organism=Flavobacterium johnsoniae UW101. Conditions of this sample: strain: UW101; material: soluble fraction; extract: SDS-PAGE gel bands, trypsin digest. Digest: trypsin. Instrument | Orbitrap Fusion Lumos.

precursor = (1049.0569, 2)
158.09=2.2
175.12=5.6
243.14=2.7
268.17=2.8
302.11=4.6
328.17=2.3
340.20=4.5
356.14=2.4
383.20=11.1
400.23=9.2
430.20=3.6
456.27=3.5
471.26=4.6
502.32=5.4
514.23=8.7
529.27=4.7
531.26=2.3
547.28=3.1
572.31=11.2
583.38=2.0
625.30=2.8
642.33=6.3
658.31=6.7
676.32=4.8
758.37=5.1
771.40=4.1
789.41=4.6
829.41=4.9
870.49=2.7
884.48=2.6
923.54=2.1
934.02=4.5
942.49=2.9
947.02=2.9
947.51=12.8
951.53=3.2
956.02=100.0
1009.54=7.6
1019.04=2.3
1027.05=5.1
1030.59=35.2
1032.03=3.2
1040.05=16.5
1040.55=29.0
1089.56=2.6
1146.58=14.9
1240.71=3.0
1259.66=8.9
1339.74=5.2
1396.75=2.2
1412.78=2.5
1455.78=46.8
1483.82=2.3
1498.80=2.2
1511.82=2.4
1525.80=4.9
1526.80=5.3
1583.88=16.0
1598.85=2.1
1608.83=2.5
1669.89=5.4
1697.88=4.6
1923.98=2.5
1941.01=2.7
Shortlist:
* ADGNRKPVIGFIAGETAPAGR (confidence 0.99)
Modifications: none; Precursor mass error: -6.4 ppm; Share of listed intensity explained: 73%; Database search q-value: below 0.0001; Neutral mass: 2096.099 Da; Residues whose order the peaks leave open: A1-D2, G3-N4, P7-V8, P18-G20
Marked peaks:
y(1): 175.12
y(4): 400.23
y(5): 471.26
y(6): 572.31
y(8): 758.37
y(9): 829.41
y(10): 942.49
y(11): 1089.56
y(12): 1146.58
y(13): 1259.66
y(15): 1455.78
y(16): 1583.88
y(17) 2+: 870.49
y(19) 2+: 956.02
b(5): 514.23
b(6): 642.33
b(9): 951.53
b(13): 1339.74
b(14): 1396.75
b(15): 1525.80
b(17): 1697.88
y(1)-NH3: 158.09
y(4)-NH3: 383.20
y(19)-H2O 2+: 947.02
y(19)-NH3 2+: 947.51
b(6)-NH3: 625.30
b(16)-H2O: 1608.83
a(9): 923.54
a(17): 1669.89
precursor-H2O 2+: 1040.05
precursor-NH3 2+: 1040.55
int. GNR: 328.17
int. GNRK: 456.27
b(15) iso1: 1526.80